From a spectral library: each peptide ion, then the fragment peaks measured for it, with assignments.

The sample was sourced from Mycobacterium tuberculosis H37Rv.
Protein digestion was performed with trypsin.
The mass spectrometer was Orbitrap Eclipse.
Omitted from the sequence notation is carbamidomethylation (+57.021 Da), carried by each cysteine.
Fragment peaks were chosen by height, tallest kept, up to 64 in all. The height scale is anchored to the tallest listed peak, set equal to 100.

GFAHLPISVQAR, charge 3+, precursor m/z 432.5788
110.071 18 H immonium
115.086 17
116.070 5
120.081 32 F immonium
123.080 4
123.985 4
129.102 6
130.663 4
133.055 5
133.065 58
136.076 15
157.133 8
158.093 8 y1-NH3+
159.113 13 internal-SV-CO
175.119 43 y1+
177.102 14 a2+
181.653 9
181.670 9
187.109 6 internal-SV
187.144 11
197.129 5
198.124 7
208.953 13
209.103 20 internal-AH
210.951 21
223.154 7
229.129 6 y2-NH3+
230.171 5
232.877 5
241.629 8
244.167 7
246.156 19 y2+
255.627 6
286.177 19
288.203 7
313.903 6
315.167 7 internal-SVQ
322.188 19 internal-AHL
339.176 8
346.975 7
354.711 10
357.191 15 y3-NH3+
359.237 6
374.215 48 y3+
385.197 9 a4+
413.195 17 b4+
473.283 28 y4+
481.257 14
498.285 17 a5+
499.277 6
510.249 16
526.278 31 b5+
527.275 13
560.317 100 y5+
595.323 6
623.339 12
650.331 8
673.401 9 y6+
683.357 8
702.790 5
711.471 6
770.454 14 y7+
1067.339 6
1074.541 5
Confidence in the match: 0.99